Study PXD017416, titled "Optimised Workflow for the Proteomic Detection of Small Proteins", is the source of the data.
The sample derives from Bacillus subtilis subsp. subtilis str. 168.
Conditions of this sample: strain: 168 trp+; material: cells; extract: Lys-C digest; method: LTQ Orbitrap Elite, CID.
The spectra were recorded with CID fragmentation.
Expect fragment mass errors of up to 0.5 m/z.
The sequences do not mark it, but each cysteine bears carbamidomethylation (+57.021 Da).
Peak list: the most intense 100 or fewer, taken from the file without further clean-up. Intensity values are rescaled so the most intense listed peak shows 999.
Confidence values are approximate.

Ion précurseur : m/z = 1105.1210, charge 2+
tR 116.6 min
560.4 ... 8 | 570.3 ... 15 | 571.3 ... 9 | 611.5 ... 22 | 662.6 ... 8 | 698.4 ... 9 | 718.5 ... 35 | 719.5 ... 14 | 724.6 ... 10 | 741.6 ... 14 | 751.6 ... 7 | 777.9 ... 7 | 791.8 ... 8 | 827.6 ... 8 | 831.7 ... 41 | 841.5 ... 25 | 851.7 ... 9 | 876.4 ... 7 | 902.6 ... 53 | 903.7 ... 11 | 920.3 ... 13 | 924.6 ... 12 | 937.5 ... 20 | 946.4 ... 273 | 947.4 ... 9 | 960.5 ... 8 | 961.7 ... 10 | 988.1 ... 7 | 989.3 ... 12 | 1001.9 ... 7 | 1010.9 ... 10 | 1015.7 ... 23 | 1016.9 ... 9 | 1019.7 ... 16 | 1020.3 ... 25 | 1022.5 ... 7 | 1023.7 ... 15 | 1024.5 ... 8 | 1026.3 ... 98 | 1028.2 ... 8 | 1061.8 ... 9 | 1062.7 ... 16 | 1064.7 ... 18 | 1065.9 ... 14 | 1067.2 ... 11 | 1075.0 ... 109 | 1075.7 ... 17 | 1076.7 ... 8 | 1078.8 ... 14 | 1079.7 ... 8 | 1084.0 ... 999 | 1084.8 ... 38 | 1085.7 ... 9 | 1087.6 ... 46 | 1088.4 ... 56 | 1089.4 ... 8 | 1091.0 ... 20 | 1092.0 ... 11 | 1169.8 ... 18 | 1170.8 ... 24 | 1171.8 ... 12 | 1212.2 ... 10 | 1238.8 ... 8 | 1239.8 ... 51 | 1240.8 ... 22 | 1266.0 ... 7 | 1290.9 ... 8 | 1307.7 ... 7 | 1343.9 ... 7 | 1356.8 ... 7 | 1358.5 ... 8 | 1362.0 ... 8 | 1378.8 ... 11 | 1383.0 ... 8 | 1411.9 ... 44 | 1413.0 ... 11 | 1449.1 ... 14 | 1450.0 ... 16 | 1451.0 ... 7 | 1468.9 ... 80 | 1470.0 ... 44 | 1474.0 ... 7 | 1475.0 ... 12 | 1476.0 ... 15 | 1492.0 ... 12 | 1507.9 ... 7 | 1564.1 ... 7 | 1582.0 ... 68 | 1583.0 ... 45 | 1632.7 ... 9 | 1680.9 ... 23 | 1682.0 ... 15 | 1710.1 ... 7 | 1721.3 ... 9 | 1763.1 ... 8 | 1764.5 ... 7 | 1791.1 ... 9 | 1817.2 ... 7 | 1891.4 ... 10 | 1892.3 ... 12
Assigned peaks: 718.5 y8, 831.7 y9 +I, 902.6 y10 +A, 1015.7 y11 +I, 1239.8 y13 +HS, 1411.9 y15 +GD, 1468.9 y16 +G, 1582.0 y17 +L, 1680.9 y18 +V, 611.5 b5-NH3, 946.4 y20^2+ or b19^2+, 719.5 y8 13C, 903.7 y10 13C, 1240.8 y13 13C, 1413.0 y15 13C, 1470.0 y16 13C, 1583.0 y17 13C, 1682.0 y18 13C
Potential peptides:
* [Carbamyl]-KFPLVLGGDHSIAIGTLAGTAK (fair)
* K[Carbamyl]FPLVLGGDHSIAIGTLAGTAK (speculative)
Protein: Arginase (rocF, P39138)
Observed mass: 2208.227 Da